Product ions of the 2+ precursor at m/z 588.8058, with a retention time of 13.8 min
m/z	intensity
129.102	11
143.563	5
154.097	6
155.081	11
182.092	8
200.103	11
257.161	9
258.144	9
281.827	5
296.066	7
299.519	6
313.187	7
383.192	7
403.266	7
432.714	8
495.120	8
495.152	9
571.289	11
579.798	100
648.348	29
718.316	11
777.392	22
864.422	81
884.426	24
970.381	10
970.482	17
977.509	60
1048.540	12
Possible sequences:
#1 QAISENMKQK	very strong
Modified residues: none | Monoisotopic mass: 1175.5969 Da | Mass error: +0.2 ppm | Share of listed intensity explained: 80% | Bond coverage: 6 of 9 | Protein: Uncharacterized protein (SS50377_16046, V6LHU7) | Protein positions: 228-237 | Species: Spironucleus salmonicida | Order not shown by the fragments: N6-M7, K8-K10
Fragment annotation: 403.27 (y3 +KQK), 648.35 (y5 +NM), 777.39 (y6 +E), 864.42 (y7 +S), 432.71 (y7++), 977.51 (y8 +I), 1048.54 (y9 +A), 200.10 (b2 +QA), 313.19 (b3 +I), 129.10 (y1-H2O), 257.16 (y2-H2O), 258.14 (y2-NH3), 182.09 (b2-H2O), 383.19 (b4-NH3), 884.43 (b8-H2O), 579.80 (prec-H2O++)

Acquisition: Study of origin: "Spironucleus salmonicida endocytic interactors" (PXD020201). Sample organism: Spironucleus salmonicida. The sample: extract: native anti-HA co-immunoprecipitation eluate. enzyme=trypsin. Instrument used: Orbitrap Fusion Lumos.